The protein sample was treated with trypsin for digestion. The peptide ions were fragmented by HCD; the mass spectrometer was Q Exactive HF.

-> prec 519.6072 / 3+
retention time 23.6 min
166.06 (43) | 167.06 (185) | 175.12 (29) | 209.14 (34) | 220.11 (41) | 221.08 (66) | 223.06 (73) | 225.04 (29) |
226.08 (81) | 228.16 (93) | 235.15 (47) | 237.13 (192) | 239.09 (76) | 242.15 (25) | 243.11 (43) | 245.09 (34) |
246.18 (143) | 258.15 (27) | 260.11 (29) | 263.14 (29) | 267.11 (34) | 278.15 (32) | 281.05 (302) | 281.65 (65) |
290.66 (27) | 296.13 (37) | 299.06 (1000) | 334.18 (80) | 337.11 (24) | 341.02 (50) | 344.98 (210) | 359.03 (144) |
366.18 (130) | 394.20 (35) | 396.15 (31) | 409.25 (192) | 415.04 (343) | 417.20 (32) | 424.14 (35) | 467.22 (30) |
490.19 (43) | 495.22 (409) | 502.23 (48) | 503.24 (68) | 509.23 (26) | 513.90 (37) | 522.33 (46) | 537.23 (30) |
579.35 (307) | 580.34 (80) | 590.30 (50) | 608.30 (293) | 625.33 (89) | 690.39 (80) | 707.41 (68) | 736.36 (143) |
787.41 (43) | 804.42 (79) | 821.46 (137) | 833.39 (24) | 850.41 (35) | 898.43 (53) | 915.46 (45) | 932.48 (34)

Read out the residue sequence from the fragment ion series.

For precursor m/z 519.6072 and charge 3+: neutral mass 1555.800 Da.

Stepping through the y ions from the C-terminus, beginning from water plus a proton (19.018):
y2 246.18: +227.16 = a gap that could be K + V
y3 409.25: +163.07 = Y
y4 522.33: +113.08 = L/I
y5 579.35: +57.02 = G
y6 707.41: +128.06 = Q
y7 821.46: +114.05 = N
Between the last y ion and the whole peptide (MH+): 735.35 = a gap, left open

From the N-terminus, the b series, with one proton (1.007) as its origin:
b2 237.13: +236.12 = a gap that could be H + V
b3 366.18: +129.05 = E
b4 495.22: +129.04 = E
b5 608.30: +113.08 = L/I
b6 736.36: +128.06 = Q
b7 850.41: +114.05 = N

What the steps support is [236.12 Da]EELQNQGLY[227.16 Da]; they leave the rest open. I and L are not distinguished.

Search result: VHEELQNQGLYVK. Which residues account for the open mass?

Gap 236.12 -> VH (236.127)
Gap 227.16 -> VK (227.163)
The whole peptide comes to 1555.799 Da, against 1555.800 measured.

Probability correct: 0.99
Assigned peaks:
209.14	a2
237.13	b2
246.18	y2
334.18	internal GLY
366.18	b3
396.15	internal HEE
409.25	y3
467.22	a4
495.22	b4
509.23	internal HEEL
522.33	y4
579.35	y5
590.30	b5-H2O
608.30	b5
690.39	y6-NH3
707.41	y6
736.36	b6
804.42	y7-NH3
821.46	y7
833.39	b7-NH3
850.41	b7
932.48	y8-NH3